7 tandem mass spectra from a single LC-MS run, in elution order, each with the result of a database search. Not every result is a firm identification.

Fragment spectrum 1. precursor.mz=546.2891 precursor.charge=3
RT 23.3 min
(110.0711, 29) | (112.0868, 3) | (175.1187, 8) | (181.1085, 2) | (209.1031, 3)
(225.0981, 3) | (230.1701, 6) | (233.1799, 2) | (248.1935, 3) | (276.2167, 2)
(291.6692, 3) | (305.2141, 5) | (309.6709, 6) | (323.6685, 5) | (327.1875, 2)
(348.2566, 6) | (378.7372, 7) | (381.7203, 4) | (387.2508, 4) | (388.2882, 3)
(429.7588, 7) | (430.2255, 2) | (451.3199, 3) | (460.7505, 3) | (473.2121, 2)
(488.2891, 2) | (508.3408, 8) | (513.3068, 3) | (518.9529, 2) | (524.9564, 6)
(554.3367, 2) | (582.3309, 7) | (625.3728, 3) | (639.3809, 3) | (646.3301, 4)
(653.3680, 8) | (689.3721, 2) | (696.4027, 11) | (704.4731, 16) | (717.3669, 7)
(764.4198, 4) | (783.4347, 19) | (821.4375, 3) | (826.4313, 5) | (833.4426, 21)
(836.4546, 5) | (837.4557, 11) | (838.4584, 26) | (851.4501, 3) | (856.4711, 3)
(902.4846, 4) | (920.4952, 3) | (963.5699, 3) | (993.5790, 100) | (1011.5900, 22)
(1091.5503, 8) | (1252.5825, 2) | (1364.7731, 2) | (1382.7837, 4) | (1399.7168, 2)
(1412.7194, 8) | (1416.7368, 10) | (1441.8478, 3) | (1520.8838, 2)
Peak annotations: 110.0711 [imm. H] | 305.2141 [whole tag] | 323.6685 [b(3)²⁺] | 451.3199 [y(1)] | 460.7505 [y(6)²⁺] | 508.3408 [y(2)] | 524.9564 [prec-CH4SO³⁺] | 582.3309 [b(3)-CH4SO] | 639.3809 [y(3)] | 646.3301 [b(3)] | 653.3680 [b(4)-CH4SO] | 689.3721 [a(4)] | 696.4027 [y(4)] | 717.3669 [b(4)] | 783.4347 [y(5)] | 902.4846 [y(6)-H2O] | 920.4952 [y(6)]
Candidate: (tmtpro)-M(ox)GHAHSGMGK(tmtpro), very high, 99%
Explained intensity: 26%; Bond coverage: 7 of 9

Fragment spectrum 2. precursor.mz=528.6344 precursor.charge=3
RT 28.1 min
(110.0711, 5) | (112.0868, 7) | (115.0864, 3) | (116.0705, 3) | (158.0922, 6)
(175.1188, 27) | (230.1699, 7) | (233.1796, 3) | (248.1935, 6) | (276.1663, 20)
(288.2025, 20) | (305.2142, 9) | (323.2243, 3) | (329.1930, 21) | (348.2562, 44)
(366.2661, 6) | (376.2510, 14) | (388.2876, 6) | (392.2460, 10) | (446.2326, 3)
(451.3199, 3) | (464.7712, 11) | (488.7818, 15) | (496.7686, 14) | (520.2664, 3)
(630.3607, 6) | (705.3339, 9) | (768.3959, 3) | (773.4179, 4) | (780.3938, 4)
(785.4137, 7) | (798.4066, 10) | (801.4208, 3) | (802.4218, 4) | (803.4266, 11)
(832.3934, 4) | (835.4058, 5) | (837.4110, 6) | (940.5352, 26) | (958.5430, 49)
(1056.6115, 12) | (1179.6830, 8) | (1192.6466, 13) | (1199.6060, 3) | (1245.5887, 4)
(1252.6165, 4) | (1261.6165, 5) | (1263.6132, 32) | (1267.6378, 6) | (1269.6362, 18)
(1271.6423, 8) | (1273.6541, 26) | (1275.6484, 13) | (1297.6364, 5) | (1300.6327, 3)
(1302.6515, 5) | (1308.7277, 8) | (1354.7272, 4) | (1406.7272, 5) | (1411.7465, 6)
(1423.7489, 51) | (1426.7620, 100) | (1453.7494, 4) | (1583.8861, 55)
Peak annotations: 112.0868 [imm. R-NH3] | 158.0922 [y(1)-NH3] | 175.1188 [y(1)] | 276.1663 [y(2)] | 305.2142 [whole tag] | 392.2460 [b(1)] | 1179.6830 [b(5)] | 1192.6466 [y(7)] | 1308.7277 [b(6)] | 1583.8861 [prec]
Candidate: (tmtpro)-SPEK(tmtpro)EETR, high, 90%
Explained intensity: 20%; Bond coverage: 4 of 7

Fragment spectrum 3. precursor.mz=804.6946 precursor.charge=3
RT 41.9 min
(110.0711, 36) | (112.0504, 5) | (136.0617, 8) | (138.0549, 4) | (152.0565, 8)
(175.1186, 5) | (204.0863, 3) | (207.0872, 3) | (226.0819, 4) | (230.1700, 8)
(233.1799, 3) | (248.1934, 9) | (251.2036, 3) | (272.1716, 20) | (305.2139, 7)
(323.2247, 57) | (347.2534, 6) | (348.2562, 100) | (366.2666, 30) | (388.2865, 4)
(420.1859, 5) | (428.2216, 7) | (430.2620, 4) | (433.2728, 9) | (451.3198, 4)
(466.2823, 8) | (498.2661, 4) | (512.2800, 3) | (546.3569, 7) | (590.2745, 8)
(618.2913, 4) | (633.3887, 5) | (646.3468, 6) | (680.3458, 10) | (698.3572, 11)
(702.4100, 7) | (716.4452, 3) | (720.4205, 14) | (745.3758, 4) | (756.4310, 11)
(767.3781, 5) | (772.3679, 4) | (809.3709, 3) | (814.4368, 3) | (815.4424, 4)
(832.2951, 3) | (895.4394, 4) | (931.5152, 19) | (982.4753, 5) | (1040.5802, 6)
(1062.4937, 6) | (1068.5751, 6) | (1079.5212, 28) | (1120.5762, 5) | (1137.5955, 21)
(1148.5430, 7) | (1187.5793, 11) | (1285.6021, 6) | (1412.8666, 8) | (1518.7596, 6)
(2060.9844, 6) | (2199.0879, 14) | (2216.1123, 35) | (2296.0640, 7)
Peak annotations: 110.0711 [imm. H] | 175.1186 [y(1)] | 272.1716 [y(2)] | 305.2139 [whole tag] | 433.2728 [b(1)] | 546.3569 [b(2)] | 618.2913 [b(8)²⁺] | 633.3887 [b(3)] | 680.3458 [y(6)-H2O] | 698.3572 [y(6)] | 702.4100 [b(4)-H2O] | 720.4205 [b(4)] | 767.3781 [y(7)-H3PO4] | 895.4394 [y(8)-H3PO4] | 931.5152 [b(6)] | 982.4753 [y(9)-H3PO4] | 1040.5802 [a(7)] | 1068.5751 [b(7)] | 1079.5212 [y(10)-H3PO4] | 1137.5955 [b(8)-H3PO4]
Candidate: (tmtpro)-QLSSPNHS(ph)PSQS(ph)PNQSPR, moderate, 80%; or (tmtpro)-QLSSPNHS(ph)PSQSPNQS(ph)PR, very low, 15%
The site of the modification is ambiguous.

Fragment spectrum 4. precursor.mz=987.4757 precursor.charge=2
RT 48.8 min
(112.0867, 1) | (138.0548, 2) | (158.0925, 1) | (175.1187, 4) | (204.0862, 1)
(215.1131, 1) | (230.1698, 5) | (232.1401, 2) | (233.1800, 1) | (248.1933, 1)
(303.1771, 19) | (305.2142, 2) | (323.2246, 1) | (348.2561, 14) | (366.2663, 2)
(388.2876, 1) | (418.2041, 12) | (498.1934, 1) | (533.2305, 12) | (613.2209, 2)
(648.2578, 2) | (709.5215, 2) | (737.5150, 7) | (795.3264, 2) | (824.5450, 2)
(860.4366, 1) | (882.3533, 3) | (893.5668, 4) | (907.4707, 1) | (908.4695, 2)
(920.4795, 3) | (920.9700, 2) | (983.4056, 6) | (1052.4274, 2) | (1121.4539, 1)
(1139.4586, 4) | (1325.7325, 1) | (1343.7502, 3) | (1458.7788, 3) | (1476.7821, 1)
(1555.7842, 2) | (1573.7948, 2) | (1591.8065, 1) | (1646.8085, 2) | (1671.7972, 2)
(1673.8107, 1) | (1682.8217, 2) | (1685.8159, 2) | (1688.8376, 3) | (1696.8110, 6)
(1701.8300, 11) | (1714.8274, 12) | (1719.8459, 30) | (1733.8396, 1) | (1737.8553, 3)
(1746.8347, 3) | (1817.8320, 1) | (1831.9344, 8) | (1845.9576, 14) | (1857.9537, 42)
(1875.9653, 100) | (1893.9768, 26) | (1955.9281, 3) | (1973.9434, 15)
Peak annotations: 112.0867 [imm. R-NH3] | 158.0925 [y(1)-NH3] | 175.1187 [y(1)] | 215.1131 [y(2)-NH3] | 232.1401 [y(2)] | 303.1771 [y(3)] | 305.2142 [whole tag] | 418.2041 [y(4)] | 533.2305 [y(5)] | 648.2578 [y(6)] | 709.5215 [a(1)] | 737.5150 [b(1)] | 795.3264 [y(7)] | 824.5450 [b(2)] | 882.3533 [y(8)] | 893.5668 [b(3)-H3PO4] | 983.4056 [y(9)] | 1052.4274 [y(10)-H3PO4] | 1139.4586 [y(11)-H3PO4] | 1343.7502 [b(7)-H3PO4] | 1458.7788 [b(8)-H3PO4] | 1573.7948 [b(9)-H3PO4] | 1973.9434 [prec]
Candidate: (tmtpro)-K(tmtpro)SS(ph)TSFDDDAGR, very high, 98%
Explained intensity: 26%; Bond coverage: 11 of 11

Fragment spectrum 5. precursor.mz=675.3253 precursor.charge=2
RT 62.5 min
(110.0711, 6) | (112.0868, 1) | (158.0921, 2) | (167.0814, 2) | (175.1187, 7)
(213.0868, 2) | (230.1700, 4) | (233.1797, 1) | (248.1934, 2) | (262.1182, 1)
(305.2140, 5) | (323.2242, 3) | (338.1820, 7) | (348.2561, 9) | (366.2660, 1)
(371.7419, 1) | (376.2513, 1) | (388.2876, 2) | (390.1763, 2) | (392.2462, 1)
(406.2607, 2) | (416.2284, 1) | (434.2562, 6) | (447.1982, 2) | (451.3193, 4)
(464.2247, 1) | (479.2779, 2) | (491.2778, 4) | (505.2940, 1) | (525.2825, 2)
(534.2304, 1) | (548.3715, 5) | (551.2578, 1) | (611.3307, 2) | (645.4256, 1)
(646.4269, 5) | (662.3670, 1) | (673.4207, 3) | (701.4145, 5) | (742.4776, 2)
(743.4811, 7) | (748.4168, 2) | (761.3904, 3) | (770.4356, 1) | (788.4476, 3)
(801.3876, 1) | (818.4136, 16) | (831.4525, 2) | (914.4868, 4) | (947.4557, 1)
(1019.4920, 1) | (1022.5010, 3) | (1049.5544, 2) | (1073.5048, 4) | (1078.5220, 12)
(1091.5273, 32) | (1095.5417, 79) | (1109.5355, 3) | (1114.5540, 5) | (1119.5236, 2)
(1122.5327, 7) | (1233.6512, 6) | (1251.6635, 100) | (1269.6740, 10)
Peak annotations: 112.0868 [imm. R-NH3] | 158.0921 [y(1)-NH3] | 175.1187 [y(1)] | 305.2140 [whole tag] | 338.1820 [y(2)] | 406.2607 [a(1)] | 434.2562 [b(1)] | 464.2247 [y(4)-H3PO4] | 491.2778 [b(2)] | 551.2578 [y(5)-H3PO4] | 673.4207 [a(4)] | 701.4145 [b(4)] | 761.3904 [y(7)-H3PO4] | 770.4356 [b(5)-H2O] | 788.4476 [b(5)] | 818.4136 [y(8)-H3PO4] | 914.4868 [b(7)-H3PO4]
Candidate: (tmtpro)-EGPLSGS(ph)YR, high, 85%
Explained intensity: 17%; Bond coverage: 6 of 8

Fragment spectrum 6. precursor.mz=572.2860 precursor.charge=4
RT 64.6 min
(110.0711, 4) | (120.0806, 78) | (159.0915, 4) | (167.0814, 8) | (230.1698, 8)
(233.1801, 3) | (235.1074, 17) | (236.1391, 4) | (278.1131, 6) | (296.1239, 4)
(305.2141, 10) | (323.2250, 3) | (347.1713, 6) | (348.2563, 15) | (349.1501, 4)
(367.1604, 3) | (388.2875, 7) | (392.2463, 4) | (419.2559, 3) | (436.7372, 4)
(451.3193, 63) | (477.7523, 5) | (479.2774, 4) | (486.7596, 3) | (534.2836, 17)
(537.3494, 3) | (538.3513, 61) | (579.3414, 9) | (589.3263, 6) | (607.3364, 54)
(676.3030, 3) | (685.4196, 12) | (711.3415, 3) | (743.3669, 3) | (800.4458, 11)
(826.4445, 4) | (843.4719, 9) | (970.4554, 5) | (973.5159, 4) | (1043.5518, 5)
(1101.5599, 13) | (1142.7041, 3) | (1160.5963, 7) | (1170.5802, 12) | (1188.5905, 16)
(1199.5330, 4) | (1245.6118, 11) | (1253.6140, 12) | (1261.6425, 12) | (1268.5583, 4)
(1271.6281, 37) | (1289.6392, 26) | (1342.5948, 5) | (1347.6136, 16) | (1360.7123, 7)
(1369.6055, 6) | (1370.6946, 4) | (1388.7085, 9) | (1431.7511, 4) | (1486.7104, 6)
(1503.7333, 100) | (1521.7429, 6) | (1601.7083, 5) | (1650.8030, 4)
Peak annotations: 120.0806 [imm. F] | 235.1074 [int FS] | 305.2141 [whole tag] | 419.2559 [b(1)] | 451.3193 [y(1)] | 534.2836 [b(2)] | 538.3513 [y(2)] | 685.4196 [y(3)] | 800.4458 [y(4)] | 1101.5599 [b(7)-H3PO4] | 1188.5905 [b(8)-H3PO4] | 1199.5330 [b(7)] | 1268.5583 [b(8)-H2O] | 1289.6392 [b(9)-H3PO4] | 1369.6055 [b(9)-H2O] | 1388.7085 [b(10)-H3PO4] | 1503.7333 [b(11)-H3PO4] | 1601.7083 [b(11)] | 1650.8030 [b(12)-H3PO4]
Candidate: (tmtpro)-NDVS(ph)RENSTVDFSK(tmtpro), very high, 98%
Explained intensity: 57%; Bond coverage: 7 of 13

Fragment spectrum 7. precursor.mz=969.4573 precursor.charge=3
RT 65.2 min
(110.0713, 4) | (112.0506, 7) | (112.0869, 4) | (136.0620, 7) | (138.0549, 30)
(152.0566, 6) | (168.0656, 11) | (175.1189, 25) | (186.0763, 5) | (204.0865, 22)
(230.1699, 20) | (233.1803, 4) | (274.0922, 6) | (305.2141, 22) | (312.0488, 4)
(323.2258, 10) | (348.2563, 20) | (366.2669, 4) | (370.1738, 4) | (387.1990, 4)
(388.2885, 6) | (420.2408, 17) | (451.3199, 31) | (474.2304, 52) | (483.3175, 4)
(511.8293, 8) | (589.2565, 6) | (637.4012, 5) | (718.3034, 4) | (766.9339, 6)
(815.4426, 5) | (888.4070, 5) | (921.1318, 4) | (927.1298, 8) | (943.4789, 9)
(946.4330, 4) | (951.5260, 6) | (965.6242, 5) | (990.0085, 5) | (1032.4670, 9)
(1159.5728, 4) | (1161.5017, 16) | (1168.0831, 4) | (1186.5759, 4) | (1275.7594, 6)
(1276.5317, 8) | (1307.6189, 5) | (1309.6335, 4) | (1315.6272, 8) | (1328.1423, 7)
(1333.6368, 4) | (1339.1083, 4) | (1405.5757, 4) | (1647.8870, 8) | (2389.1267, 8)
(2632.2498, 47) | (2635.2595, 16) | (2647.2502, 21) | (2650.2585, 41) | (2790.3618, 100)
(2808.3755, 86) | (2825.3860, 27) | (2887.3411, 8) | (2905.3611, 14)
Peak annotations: 112.0869 [imm. R-NH3] | 175.1189 [y(1)] | 305.2141 [whole tag] | 370.1738 [y(3)-NH3] | 387.1990 [y(3)] | 420.2408 [b(1)] | 474.2304 [y(4)] | 483.3175 [b(3)²⁺] | 511.8293 [b(4)²⁺] | 589.2565 [y(5)] | 718.3034 [y(6)] | 766.9339 [b(9)-H3PO4²⁺] | 888.4070 [y(8)] | 965.6242 [b(3)] | 1032.4670 [y(10)] | 1161.5017 [y(11)] | 1168.0831 [b(17)-H3PO4²⁺] | 1275.7594 [b(7)-H3PO4] | 1276.5317 [y(12)] | 1405.5757 [y(13)] | 1647.8870 [b(10)-H3PO4] | 2389.1267 [y(20)-H3PO4]
Candidate: (tmtpro)-DLK(tmtpro)GPSS(ph)QEDESGGIEDSPDR, low, 50%; or (tmtpro)-DLK(tmtpro)GPS(ph)SQEDESGGIEDSPDR, low, 45%
The site of the modification is ambiguous.

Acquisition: The sample was obtained from Rattus norvegicus. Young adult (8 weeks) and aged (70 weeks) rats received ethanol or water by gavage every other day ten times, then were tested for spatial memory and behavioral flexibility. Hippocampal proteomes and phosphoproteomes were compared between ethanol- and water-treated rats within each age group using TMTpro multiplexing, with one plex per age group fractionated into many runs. Recorded for this sample: material: hippocampus; time: aged (70 weeks old at start); extract: phosphopeptide enrichment; tmt mix: ethanol gavage and water gavage rats; fraction: 5. The digest was prepared with trypsin. Source instrument: Q Exactive HF.